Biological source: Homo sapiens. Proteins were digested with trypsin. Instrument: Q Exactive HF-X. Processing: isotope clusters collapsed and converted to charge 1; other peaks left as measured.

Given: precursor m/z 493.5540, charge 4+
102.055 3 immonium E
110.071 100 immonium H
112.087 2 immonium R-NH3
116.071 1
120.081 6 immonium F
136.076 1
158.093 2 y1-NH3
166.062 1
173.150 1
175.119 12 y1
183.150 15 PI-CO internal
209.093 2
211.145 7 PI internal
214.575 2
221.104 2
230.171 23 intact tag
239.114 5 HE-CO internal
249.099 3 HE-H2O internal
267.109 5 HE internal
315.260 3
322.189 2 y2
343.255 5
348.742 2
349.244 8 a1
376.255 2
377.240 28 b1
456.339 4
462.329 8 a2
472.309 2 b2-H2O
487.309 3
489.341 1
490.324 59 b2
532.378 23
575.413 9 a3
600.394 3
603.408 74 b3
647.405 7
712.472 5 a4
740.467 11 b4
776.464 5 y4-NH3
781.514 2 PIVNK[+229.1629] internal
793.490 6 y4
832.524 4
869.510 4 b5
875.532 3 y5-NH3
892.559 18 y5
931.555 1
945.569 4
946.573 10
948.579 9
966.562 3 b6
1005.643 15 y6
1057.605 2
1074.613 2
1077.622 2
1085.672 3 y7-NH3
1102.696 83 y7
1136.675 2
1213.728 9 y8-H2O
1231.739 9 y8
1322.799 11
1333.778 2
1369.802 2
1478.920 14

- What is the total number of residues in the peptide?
  It contains 12 residues.

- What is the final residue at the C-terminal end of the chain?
  R, arginine.

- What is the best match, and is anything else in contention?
  [+229.1629]-FLLHEPIVNK[+229.1629]FR
Assignment confidence: confident, 99%

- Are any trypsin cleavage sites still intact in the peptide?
  Missed cleavage count: 1; located after K10.

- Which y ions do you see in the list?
  y1, y2, y4, y5, y6, y7 and y8.

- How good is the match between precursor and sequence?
  The calculated value is m/z 493.5541, and the resulting error is -0.1 ppm.

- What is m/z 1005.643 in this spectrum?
  The signal at m/z 1005.643 is annotated y6: the last 6 residues (IVNKFR), charge 1+.